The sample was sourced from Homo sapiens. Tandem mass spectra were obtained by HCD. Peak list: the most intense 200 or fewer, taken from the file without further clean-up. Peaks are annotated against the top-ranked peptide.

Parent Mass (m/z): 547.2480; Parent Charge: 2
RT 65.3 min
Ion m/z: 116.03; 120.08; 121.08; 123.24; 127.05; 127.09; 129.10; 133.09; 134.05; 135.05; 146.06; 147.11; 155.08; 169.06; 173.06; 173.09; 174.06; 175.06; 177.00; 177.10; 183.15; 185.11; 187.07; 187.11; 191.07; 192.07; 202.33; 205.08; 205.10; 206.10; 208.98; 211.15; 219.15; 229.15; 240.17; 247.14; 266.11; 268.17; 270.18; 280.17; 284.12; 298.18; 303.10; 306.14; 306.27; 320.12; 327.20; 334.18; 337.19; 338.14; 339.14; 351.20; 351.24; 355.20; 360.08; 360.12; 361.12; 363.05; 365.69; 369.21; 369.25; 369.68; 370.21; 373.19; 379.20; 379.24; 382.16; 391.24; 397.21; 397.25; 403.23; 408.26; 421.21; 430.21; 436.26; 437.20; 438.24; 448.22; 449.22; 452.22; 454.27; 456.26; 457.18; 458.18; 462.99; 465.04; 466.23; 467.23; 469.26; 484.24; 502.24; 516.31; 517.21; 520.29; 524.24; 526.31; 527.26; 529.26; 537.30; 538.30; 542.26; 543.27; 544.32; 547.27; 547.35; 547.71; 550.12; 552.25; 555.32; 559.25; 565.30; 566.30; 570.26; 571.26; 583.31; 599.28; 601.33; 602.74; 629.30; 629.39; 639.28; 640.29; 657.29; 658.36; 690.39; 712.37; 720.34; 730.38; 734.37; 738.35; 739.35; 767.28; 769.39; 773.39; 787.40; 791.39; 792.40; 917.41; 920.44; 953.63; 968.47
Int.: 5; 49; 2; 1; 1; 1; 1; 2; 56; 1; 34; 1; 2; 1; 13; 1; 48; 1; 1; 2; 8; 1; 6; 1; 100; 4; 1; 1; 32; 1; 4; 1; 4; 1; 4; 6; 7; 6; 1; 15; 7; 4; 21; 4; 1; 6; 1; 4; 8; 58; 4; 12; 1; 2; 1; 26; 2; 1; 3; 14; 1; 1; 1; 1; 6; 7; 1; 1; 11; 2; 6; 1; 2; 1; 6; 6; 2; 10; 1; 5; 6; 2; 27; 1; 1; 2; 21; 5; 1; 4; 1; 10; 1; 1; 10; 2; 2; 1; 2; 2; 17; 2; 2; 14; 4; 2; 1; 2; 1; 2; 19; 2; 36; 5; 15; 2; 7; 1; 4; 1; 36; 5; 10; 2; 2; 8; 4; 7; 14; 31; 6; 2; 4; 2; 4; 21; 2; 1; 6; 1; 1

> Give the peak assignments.
y1-H2O 116.03
imm(F) 120.08
imm(F) M+1 121.08
int GP-CO 127.09
y1 134.05
y1 M+1 135.05
a1 146.06
int GP 155.08
int EG-H2O 169.06
y2-H2O 173.06
b1 174.06
b1 M+1 175.06
int FG-CO 177.10
int PL-CO 183.15
int EG 187.07
int SV 187.11
y2 191.07
y2 M+1 192.07
int FG 205.10
int FG M+1 206.10
int PL 211.15
int VF-CO 219.15
int VF 247.14
int EGP-H2O 266.11
int GPL 268.17
int PLS-H2O 280.17
int EGP 284.12
int PLS 298.18
b2 303.10
y3-H2O 320.12
int SVF 334.18
y3 338.14
y3 M+1 339.14
int GPLS 355.20
b3 360.12
b3 M+1 361.12
int EGPL 397.21
y4 437.20
b4 457.18
b4 M+1 458.18
y5 524.24
a5 542.26
a5 M+1 543.27
int PLSVF 544.32
b5-H2O 552.25
b5 570.26
b5 M+1 571.26
int PLSVFG 601.33
a6 629.30
b6-H2O 639.28
b6-H2O M+1 640.29
b6 657.29
y7 734.37
b7-H2O 738.35
b7-H2O M+1 739.35
y8-H2O 773.39
y8 791.39
y8 M+1 792.40
y9 920.44

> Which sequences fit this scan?
[Acetyl]-MEGPLSVFGD, 0.99

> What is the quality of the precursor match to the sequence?
By calculation the m/z is 547.2472, which means an error of +1.5 ppm.

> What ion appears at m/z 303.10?
That's b2 at m/z 303.10, in other words the first 2 residues (ME), charge 1+.